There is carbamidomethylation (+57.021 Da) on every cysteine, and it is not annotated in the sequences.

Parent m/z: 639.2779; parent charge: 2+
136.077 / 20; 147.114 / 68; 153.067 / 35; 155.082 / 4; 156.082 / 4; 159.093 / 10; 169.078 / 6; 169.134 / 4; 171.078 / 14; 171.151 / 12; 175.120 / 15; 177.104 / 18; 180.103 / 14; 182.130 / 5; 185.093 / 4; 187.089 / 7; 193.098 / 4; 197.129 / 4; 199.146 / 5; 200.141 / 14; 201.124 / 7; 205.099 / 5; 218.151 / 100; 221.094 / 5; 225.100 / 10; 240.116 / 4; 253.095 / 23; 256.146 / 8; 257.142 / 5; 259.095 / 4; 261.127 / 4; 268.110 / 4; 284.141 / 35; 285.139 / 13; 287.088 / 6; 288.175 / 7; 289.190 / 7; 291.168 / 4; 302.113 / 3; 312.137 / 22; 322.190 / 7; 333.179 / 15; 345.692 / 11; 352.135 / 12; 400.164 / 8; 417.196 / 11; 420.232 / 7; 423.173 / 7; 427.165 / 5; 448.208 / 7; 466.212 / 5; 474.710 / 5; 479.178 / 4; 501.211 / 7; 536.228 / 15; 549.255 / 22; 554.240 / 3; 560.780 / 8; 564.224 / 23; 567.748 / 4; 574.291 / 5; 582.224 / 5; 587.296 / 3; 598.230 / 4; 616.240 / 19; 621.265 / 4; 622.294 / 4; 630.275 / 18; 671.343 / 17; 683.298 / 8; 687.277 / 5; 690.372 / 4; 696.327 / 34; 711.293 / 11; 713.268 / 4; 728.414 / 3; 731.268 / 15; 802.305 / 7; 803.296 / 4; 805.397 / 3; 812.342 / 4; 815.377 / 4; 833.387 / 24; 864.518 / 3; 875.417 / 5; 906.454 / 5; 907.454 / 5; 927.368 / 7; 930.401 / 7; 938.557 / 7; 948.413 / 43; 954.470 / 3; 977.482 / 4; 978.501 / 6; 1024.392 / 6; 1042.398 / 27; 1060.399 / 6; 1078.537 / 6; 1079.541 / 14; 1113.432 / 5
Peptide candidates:
#1 [+42.0106]-TWDHFTDDAK, probability 0.85
#2 anything else, probability 0.15
Molecular formula: C57H76N14O20
Calculated mass: 1276.5360 Da
Precursor mass error: +4.1 ppm
Observed mass: 1276.541 Da
Order not shown by the fragments: none
Marked peaks:
  147.114 y1 +K
  218.151 y2 +A
  333.179 y3 +D
  448.208 y4 +D
  549.255 y5 +T
  696.327 y6 +F
  833.387 y7 +H
  417.196 y7^2
  948.413 y8 +D
  474.710 y8^2
  567.748 y9^2 +W
  1060.399 b8
  200.141 y2-H2O
  201.124 y2-NH3
  815.377 y7-H2O
  930.401 y8-H2O
  312.137 b2-H2O
  427.165 b3-H2O
  564.224 b4-H2O
  711.293 b5-H2O
  812.342 b6-H2O
  927.368 b7-H2O
  1042.398 b8-H2O
  1113.432 b9-H2O
  630.275 precursor-H2O^2
  225.100 int(DH-CO)
  253.095 int(DH)
  257.142 int(HF-CO)
  285.139 int(HF)
  302.113 int(WD)
  400.164 int(DHF)
  479.178 int(FTDD)
  501.211 int(DHFT)
  159.093 immonium W

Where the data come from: The analysed material came from Bombyx mori. Sample details: material: whole animal; time: egg, freshly laid (white); stage: egg. enzyme=trypsin. Instrument and fragmentation method: Orbitrap Exploris 480, HCD.